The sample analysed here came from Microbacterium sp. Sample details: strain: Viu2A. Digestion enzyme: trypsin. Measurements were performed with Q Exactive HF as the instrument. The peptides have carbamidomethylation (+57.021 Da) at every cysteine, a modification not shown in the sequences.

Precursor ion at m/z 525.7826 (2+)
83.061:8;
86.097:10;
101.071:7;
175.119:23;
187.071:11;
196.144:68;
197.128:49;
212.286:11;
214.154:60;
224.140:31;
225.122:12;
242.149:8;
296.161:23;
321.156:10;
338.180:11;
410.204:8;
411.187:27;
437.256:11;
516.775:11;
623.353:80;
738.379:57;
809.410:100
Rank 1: QLADVSVYR
Certainty: 0.99
Modifications: none | Molecular formula: C46H75N13O15 | Calculated mass: 1049.5506 Da | Intensity explained: 79% | Bonds covered: 6 of 8
Annotation: 809.41: y7, 623.35: y5, 214.15: a2, 738.38: y6, 224.14: b2-H2O, 411.19: b4-NH3, 296.16: b3-NH3, 175.12: y1, 225.12: b2-NH3, 516.78: prec-H2O++, 187.07: AD internal, 437.26: y3, 338.18: y2, 86.10: immonium L/I, 321.16: y2-NH3, 410.20: b4-H2O, 242.15: b2, 101.07: a1